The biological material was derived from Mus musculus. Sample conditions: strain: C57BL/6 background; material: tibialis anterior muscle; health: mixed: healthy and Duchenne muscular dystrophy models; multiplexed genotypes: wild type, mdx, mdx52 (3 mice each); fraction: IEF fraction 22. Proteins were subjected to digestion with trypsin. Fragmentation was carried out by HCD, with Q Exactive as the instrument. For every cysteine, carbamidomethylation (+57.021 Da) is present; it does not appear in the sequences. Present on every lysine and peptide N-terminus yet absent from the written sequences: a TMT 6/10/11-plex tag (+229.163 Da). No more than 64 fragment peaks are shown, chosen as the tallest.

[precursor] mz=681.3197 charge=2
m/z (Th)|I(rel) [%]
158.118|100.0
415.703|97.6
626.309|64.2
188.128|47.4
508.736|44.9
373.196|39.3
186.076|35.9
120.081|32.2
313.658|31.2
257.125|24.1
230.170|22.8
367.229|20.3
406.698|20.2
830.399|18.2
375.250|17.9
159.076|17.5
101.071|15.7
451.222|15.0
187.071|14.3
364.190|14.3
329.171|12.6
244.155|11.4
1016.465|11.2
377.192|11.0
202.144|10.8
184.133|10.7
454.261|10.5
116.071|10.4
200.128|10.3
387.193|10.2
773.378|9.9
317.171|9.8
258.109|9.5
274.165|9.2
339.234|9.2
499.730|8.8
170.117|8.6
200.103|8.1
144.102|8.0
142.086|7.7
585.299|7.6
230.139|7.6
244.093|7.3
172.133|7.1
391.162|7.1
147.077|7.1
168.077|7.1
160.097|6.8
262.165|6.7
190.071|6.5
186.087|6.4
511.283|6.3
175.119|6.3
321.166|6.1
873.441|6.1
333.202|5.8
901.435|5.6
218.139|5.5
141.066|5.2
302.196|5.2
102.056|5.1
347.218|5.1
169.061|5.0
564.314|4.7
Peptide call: HSGDFGADAQGA
Reliability: 99%
Modifications: only the fixed ones | Chemical formula: C54[13C]4H85N16[15N]O21 | Error: +2.8 ppm | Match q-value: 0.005 | Protein's organism: Mus musculus | Observed mass: 1360.625 Da | Specificity: one end was not made by the enzyme
Ions assigned: 101.071 [immonium Q], 120.081 [immonium F], 147.077 [y2], 230.170 [tag ion], 244.093 [internal GAD], 257.125 [y3-H2O], 258.109 [y3-NH3], 339.234 [a1], 367.229 [b1], 391.162 [internal DFGA], 406.698 [b6-H2O(2+)], 415.703 [b6(2+)], 451.222 [b7(2+)], 454.261 [b2], 499.730 [b8-H2O(2+)], 508.736 [b8(2+)], 511.283 [b3], 626.309 [b4], 773.378 [b5], 830.399 [b6], 873.441 [a7], 901.435 [b7], 1016.465 [b8]